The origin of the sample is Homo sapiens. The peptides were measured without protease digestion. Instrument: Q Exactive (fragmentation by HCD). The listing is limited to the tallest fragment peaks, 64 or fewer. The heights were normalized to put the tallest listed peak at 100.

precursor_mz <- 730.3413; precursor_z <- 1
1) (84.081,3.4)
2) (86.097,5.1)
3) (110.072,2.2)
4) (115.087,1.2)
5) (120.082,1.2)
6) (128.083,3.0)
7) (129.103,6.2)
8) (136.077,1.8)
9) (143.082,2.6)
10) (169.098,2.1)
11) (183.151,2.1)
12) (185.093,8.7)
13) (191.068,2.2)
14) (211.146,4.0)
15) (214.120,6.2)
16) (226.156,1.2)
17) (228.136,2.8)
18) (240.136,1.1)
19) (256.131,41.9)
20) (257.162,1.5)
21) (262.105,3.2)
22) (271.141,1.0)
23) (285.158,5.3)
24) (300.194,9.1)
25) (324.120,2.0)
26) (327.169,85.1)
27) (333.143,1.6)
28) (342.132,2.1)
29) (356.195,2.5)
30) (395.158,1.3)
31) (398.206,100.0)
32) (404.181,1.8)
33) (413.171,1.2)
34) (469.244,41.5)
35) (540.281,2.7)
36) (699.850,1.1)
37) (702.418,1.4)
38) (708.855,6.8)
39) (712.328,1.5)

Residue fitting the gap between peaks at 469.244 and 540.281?
The interval measures 71.037 and matches alanine (A), residue mass 71.037.

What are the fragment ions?
internal AA-CO (115.087) | internal AA (143.082) | b2 (185.093) | y2 (191.068) | internal AAA (214.120) | a3 (228.136) | b3 (256.131) | y3 (262.105) | internal AAAG (271.141) | internal AAAA (285.158) | b4 (327.169) | y4 (333.143) | b5 (398.206) | y5 (404.181) | b6 (469.244) | b7 (540.281) | parent-H2O (712.328)

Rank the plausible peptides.
[Acetyl]-AAAAAAAGD - 0.99

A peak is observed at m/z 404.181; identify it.
You are looking at y5 at m/z 404.181, which corresponds to the last 5 residues (AAAGD), charge 1+.

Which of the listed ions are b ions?
b2, b3, b4, b5, b6 and b7.